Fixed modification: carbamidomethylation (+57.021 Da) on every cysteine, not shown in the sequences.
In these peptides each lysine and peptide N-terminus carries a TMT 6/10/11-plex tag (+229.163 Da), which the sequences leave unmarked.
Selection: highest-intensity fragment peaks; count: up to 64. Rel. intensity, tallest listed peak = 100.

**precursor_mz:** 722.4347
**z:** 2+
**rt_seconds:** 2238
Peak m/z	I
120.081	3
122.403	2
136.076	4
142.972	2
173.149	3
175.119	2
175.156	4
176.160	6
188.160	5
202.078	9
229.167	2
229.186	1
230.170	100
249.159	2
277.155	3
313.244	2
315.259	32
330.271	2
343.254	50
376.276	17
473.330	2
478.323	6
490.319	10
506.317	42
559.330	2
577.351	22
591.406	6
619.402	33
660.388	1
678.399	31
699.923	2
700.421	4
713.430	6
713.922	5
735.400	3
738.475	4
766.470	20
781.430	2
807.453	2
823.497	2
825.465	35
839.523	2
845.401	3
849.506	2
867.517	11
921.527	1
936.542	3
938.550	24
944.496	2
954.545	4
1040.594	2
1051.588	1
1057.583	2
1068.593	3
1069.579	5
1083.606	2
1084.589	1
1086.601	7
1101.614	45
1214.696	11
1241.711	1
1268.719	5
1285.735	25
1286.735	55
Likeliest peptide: IYIFTSNK
Match confidence: 50%
Lower-ranked matches: IYLFTSNK 50%
Measured neutral mass: 1442.855 Da
Annotation for the first candidate: 120.081 = F immonium; 136.076 = Y immonium; 230.170 = whole tag; 249.159 = YI-CO internal; 277.155 = YI internal; 315.259 = a(1); 343.254 = b(1); 376.276 = y(1); 478.323 = a(2); 490.319 = y(2); 506.317 = b(2); 577.351 = y(3); 591.406 = a(3); 619.402 = b(3); 660.388 = y(4)-H2O; 678.399 = y(4); 713.430 = p-H2O²⁺; 713.922 = p-NH3²⁺; 738.475 = a(4); 766.470 = b(4); 807.453 = y(5)-H2O; 825.465 = y(5); 839.523 = a(5); 849.506 = b(5)-H2O; 867.517 = b(5); 921.527 = y(6)-NH3; 936.542 = b(6)-H2O; 938.550 = y(6); 954.545 = b(6); 1040.594 = a(7); 1068.593 = b(7); 1083.606 = y(7)-H2O; 1084.589 = y(7)-NH3; 1101.614 = y(7)

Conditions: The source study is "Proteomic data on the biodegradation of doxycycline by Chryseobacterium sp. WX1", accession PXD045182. Sample from Chryseobacterium sp. P567. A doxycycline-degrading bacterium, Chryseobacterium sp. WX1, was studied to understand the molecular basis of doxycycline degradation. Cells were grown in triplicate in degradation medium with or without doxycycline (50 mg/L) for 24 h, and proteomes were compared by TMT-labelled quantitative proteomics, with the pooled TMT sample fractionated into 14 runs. Conditions of this sample: strain: WX1; material: cells; time: 24 h; medium: doxycycline degradation medium. The proteins were cleaved with trypsin. These are HCD spectra acquired on Orbitrap Exploris 480.